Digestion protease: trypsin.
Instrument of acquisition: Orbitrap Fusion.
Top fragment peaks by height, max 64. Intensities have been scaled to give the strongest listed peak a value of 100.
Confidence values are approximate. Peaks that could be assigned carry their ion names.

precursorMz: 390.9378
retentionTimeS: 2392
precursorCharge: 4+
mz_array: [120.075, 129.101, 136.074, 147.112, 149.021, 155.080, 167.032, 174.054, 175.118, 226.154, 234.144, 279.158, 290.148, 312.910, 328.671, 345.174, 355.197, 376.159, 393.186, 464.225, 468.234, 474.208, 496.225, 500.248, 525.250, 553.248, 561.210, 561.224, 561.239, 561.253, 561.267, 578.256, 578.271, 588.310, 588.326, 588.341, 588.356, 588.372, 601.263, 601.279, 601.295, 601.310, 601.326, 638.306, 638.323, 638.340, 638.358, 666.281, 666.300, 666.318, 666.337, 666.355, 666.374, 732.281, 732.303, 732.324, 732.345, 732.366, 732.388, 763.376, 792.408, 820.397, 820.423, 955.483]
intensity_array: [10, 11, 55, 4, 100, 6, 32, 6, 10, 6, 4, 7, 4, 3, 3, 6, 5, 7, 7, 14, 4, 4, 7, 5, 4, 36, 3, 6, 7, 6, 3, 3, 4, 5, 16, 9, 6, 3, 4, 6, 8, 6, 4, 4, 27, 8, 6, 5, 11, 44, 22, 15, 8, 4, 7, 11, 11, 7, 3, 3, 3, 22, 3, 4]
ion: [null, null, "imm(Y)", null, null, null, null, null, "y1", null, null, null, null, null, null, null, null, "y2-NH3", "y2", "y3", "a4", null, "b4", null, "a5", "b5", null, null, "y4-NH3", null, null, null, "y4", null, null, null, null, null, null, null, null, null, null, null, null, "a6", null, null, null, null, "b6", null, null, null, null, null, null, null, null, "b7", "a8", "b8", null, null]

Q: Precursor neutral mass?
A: Taking the proton mass 1.00728 off the m/z and then multiplying by 4 gives 1559.722 Da.

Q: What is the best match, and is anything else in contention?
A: SRDHGLPGYNAW[Dioxidation]R
Probability: 90%
Alternatives: nothing close

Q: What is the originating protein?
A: Eosinophil peroxidase (EPX, P11678), residues 563 to 575; number of other genes with the same peptide: 1.

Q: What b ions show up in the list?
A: b4, b5, b6, b7 and b8.

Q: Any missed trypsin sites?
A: 1, located after R2.

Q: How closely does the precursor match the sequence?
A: The calculated m/z equals 390.9380; accordingly, the error equals -0.5 ppm.